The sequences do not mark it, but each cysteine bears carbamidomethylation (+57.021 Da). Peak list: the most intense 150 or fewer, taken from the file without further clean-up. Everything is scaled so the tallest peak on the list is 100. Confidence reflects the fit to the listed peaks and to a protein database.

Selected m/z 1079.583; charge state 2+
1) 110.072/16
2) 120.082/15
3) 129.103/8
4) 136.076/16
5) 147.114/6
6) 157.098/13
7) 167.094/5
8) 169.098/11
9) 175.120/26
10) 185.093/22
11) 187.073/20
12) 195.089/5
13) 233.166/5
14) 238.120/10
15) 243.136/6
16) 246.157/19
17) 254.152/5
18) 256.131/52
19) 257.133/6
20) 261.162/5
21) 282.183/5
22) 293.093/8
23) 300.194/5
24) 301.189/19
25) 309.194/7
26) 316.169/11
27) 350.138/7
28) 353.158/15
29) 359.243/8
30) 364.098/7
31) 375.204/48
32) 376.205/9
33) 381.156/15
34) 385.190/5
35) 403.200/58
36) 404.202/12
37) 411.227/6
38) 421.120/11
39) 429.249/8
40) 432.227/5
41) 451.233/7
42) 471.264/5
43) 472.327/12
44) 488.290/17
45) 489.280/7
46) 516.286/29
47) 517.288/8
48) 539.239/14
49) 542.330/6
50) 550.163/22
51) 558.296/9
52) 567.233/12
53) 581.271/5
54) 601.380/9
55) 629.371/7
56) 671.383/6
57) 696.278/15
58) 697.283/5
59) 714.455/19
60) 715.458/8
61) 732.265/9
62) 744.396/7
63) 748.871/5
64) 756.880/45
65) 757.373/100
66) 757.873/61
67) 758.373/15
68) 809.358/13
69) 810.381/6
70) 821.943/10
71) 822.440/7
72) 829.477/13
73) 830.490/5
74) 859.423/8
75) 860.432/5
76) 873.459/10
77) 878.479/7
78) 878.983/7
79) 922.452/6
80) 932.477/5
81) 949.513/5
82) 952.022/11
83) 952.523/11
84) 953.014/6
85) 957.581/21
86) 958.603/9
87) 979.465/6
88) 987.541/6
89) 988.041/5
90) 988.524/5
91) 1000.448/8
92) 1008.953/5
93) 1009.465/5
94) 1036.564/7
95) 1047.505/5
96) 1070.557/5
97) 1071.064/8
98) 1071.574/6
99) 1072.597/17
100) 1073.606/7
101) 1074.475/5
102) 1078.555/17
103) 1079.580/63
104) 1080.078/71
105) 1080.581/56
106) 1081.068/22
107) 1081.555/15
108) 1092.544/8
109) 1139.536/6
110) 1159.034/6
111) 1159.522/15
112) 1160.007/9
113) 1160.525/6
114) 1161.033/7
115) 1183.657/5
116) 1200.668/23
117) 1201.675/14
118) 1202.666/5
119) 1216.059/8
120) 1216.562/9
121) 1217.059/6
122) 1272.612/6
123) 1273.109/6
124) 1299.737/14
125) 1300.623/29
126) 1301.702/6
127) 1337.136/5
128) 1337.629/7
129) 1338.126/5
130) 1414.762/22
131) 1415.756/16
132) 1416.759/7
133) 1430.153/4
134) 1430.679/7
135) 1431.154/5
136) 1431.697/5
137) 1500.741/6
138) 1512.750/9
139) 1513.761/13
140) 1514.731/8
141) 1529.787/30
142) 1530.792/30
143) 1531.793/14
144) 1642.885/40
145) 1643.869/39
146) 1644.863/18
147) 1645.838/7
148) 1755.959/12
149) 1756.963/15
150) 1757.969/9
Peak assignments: y1 175.120 | y2 246.157 | y3 359.243 | y4 472.327 | y6 714.455 | y7 829.477 | y8 957.581 | y9 1072.597 | y10 1200.668 | y11 1299.737 | y12 1414.762 | y13 1529.787 | y14 1642.885 | y14++ 821.943 | y15 1755.959 | y15++ 878.479 | y16++ 952.022 | y17++ 987.541 | b2 185.093 | b3 256.131 | b4 403.200 | b5 516.286 | b6 629.371 | b7 744.396 | b8 859.423 | y13-NH3 1512.750 | y13-NH3++ 756.880 | b3-H2O 238.120 | b4-H2O 385.190 | a2 157.098 | a4 375.204 | a5 488.290 | prec-NH3++ 1071.064 | prec++ 1079.580 | PA internal 169.098 | FI-CO internal 233.166 | IE internal 243.136 | FI internal 261.162 | PAF internal 316.169 | PAFI internal 429.249 | imm(F) 120.082 | b3 iso1 257.133 | a4 iso1 376.205 | b4 iso1 404.202 | b5 iso1 517.288 | y6 iso1 715.458 | y14++ iso1 822.440 | b8 iso1 860.432 | y15++ iso1 878.983 | y16++ iso1 952.523 | y17++ iso1 988.041 | prec-NH3++ iso1 1071.574 | y9 iso1 1073.606 | prec++ iso1 1080.078 | prec++ iso2 1080.581 | y10 iso1 1201.675 | y12 iso1 1415.756 | y12 iso2 1416.759 | y13-NH3 iso1 1513.761 | y13 iso1 1530.792 | y13 iso2 1531.793 | y15 iso1 1756.963 | y15 iso2 1757.969
Call: SPAFILDDVQDKDIEIIAR
Confidence in the match: very strong, 99%
Other candidates: none close
Theoretical neutral mass: 2157.1317 Da
Explained intensity: 55%
Taxon: Candida albicans
Neutral mass: 2157.151 Da

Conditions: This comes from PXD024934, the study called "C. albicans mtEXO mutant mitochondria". The sample material stems from Candida albicans. The study examines how loss of the main mitochondrial RNA-degrading complex (mtEXO) changes the mitochondrial proteome of Candida albicans. Proteins from mitochondria isolated from mutant and control strains were compared by LC-MS/MS. Sample details: material: isolated mitochondria; extract: FASP trypsin digest. Proteins were subjected to digestion with trypsin. How were the spectra acquired? On LTQ Orbitrap Elite, using HCD.